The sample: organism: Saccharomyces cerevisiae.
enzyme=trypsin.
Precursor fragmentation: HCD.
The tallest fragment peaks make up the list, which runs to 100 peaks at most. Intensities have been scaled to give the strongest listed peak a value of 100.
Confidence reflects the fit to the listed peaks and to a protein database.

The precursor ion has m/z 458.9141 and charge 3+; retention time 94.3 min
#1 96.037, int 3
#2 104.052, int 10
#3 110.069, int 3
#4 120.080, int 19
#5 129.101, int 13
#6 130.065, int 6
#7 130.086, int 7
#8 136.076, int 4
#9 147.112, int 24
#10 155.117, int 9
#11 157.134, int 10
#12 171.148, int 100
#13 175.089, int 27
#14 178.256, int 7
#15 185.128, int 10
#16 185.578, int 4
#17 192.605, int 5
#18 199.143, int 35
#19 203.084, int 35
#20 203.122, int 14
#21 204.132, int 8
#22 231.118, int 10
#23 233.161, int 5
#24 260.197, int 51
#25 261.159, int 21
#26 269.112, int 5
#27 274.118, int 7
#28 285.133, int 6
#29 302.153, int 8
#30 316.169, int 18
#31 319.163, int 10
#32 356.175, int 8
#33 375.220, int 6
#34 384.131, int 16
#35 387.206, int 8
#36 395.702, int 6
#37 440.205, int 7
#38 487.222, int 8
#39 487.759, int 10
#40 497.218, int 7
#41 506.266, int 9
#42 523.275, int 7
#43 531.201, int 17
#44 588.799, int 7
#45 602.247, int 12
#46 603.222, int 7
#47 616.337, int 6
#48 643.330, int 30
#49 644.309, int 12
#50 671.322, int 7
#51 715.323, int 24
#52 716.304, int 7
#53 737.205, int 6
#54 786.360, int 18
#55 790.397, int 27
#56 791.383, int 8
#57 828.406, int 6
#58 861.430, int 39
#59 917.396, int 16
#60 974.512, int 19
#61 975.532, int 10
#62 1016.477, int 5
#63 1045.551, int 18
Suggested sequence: VVMALAFHMDIK
Assignment confidence: 99%
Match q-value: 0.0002; Order taken from the database: none
Fragment matches:
- y1, 147.112
- y2, 260.197
- y3, 375.220
- y4, 506.266
- y5, 643.330
- y6, 790.397
- y6++, 395.702
- y7, 861.430
- y8, 974.512
- y8++, 487.759
- y9, 1045.551
- y9++, 523.275
- y10++, 588.799
- b2, 199.143
- y1-H2O, 129.101
- y1-NH3, 130.086
- a2, 171.148
- int. AL-CO, 157.134
- int. MA-CO, 175.089
- int. AL, 185.128
- int. MA, 203.084
- int. VM-CO, 203.122
- int. VM, 231.118
- int. FH, 285.133
- int. VMA, 302.153
- int. MAL, 316.169
- int. AFH, 356.175
- int. HMD, 384.131
- int. MALA, 387.206
- int. HMDI, 497.218
- int. FHMD, 531.201
- M immonium, 104.052
- H immonium, 110.069
- F immonium, 120.080